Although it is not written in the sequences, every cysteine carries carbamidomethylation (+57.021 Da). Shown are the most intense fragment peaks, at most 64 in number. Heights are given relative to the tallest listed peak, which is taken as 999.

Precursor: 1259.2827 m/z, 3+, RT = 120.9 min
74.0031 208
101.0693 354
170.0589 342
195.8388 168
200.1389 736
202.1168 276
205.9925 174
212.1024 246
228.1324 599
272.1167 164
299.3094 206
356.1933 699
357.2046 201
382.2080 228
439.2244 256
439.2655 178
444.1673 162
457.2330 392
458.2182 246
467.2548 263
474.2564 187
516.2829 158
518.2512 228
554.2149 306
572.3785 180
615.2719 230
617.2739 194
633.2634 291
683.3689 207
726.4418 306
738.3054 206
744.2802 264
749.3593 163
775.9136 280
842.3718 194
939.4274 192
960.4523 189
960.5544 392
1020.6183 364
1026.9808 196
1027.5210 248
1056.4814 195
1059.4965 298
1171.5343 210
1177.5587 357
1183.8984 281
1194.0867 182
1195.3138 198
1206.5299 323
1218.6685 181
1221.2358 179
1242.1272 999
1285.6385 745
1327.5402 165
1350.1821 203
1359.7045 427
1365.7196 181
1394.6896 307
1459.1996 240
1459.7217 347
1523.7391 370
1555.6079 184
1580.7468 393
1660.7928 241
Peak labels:
| m/z | ion |
|---|---|
| 101.0693 | immonium Q |
| 200.1389 | a2 |
| 212.1024 | internal PGG |
| 228.1324 | b2 |
| 356.1933 | b3 |
| 439.2244 | b4-H2O |
| 457.2330 | b4 |
| 467.2548 | internal PGGAAI |
| 572.3785 | y6 |
| 617.2739 | b5 |
| 726.4418 | y8 |
| 775.9136 | y15++ |
| 842.3718 | b7-NH3 |
| 960.5544 | y10 |
| 1059.4965 | b9 |
| 1206.5299 | b10 |
| 1242.1272 | y23++ |
| 1285.6385 | y24++ |
| 1350.1821 | y25-H2O++ |
| 1394.6896 | y26++ |
| 1459.1996 | y27++ |
| 1523.7391 | y28++ |
Potential peptides:
1. NIQTCLEEAFSPYGISDWNSVFWAPHPGGAAIIK (prob. 0.90)
Mods: only the fixed ones; Elemental formula: C174H251N43O50S; Precursor mass error: +3.2 ppm; Bond coverage: 14 of 33; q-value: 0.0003; Observed mass: 3774.826 Da

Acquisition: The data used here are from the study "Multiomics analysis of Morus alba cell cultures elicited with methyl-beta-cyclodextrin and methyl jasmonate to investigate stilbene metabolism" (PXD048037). The sample originates from Morus alba. Conditions of this sample: material: suspension culture cells; extract: total protein, phenol extraction, tryptic digest. Enzyme: trypsin. Instrument and fragmentation method: 6550 iFunnel Q-TOF LC/MS, CID.